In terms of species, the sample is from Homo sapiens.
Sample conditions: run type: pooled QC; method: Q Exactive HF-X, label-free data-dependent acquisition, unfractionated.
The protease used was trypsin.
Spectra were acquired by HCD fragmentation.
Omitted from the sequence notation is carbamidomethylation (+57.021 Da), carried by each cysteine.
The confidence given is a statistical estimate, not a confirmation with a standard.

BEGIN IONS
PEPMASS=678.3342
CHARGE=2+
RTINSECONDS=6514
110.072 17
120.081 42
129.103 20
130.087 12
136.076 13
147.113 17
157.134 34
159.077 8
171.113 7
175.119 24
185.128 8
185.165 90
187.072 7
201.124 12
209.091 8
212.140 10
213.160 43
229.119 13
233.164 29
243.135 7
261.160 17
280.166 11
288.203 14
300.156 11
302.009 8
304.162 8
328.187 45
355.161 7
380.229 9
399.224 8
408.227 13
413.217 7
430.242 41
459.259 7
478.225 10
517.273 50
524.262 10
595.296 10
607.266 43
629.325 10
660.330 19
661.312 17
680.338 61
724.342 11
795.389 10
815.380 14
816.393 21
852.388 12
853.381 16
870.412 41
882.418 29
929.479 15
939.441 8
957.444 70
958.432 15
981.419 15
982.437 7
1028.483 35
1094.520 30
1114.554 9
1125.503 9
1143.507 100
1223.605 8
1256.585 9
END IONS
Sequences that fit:
  VLDASW(kyn)YSPGTR, probability 90%
PTMs: oxidation to kynurenine on W6 | Monoisotopic mass: 1354.6517 Da | Explained intensity: 54% | Cleavages seen: 9 of 11 | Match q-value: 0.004
Fragment matches: 136.076: Imm-Y | 159.077: AS internal | 175.119: y1 | 185.165: a2 | 187.072: DA internal | 201.124: LD-CO internal | 213.160: b2 | 229.119: LD internal | 300.156: LDA internal | 328.187: b3 | 399.224: b4 | 413.217: y4-NH3 | 430.242: y4 | 517.273: y5 | 680.338: y6 | 853.381: y7-NH3 | 870.412: y7 | 939.441: y8-H2O | 957.444: y8 | 1028.483: y9 | 1125.503: y10-H2O | 1143.507: y10 | 1256.585: y11